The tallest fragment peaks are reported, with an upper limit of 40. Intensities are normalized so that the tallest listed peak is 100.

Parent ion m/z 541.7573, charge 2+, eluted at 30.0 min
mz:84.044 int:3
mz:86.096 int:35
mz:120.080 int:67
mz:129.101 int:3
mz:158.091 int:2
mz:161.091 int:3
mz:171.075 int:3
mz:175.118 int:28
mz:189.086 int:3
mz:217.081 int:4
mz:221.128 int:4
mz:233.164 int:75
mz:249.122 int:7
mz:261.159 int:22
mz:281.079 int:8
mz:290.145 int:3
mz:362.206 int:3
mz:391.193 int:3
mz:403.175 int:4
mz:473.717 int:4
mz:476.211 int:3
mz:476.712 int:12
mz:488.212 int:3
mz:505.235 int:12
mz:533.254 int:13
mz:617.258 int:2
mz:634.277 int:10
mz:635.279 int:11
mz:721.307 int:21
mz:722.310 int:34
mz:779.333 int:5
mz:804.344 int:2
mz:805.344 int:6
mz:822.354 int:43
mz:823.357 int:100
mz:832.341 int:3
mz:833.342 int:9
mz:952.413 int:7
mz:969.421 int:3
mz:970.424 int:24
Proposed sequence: LFTSENTDR, probability 0.99
Mods: none | Molecular formula: C45H71N13O18 | Monoisotopic mass: 1081.5040 Da | Precursor error: -3.7 ppm | Bond coverage: 8 of 8 | Measured neutral mass: 1081.500 Da
Interpreted peaks: 84.044 -> imm(E-H2O), 86.096 -> imm(L/I), 120.080 -> imm(F), 158.091 -> y1-NH3, 161.091 -> int TS-CO, 171.075 -> int TS-H2O, 175.118 -> y1, 189.086 -> int TS, 217.081 -> int SE, 221.128 -> int FT-CO, 233.164 -> a2, 249.122 -> int FT, 261.159 -> b2, 290.145 -> y2, 362.206 -> b3, 391.193 -> y3, 476.211 -> y8-H2O++, 488.212 -> y4-NH3, 505.235 -> y4, 634.277 -> y5, 721.307 -> y6, 804.344 -> y7-H2O, 822.354 -> y7, 969.421 -> y8

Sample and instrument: In terms of species, the sample is from Methanococcus maripaludis. The study identifies proteins that interact with the nickel metallochaperones HypA and HypB in the methanogen Methanococcus maripaludis. Strep-tagged HypA or HypB was overexpressed in M. maripaludis and affinity purified, and co-purifying proteins were identified by LC-MS/MS. The protease used was trypsin. Which instrument? Orbitrap Fusion Lumos.